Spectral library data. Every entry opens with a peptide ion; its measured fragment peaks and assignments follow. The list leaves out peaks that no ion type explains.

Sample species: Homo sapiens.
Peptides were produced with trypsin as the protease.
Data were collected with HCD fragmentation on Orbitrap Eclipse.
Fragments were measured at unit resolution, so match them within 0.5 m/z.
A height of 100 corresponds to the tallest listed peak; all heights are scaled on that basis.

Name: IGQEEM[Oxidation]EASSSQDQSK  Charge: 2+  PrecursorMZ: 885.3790
234.2 27 y2
299.2 32 b3
428.1 35 b4
477.2 24 y4
605.2 20 y5
662.9 19 y12-H2O++
692.4 40 y6
779.4 56 y7
780.4 18 y7 13C
866.3 100 y8
867.4 64 y8 13C
876.3 20 p-H2O++
937.4 98 y9
938.5 50 y9 13C
1066.4 62 y10
1067.4 31 y10 13C
1213.5 41 y11
1214.4 28 y11 13C
1342.5 44 y12
1343.5 30 y12 13C
1471.6 34 y13
1472.6 20 y13 13C
Chance of being right: 0.99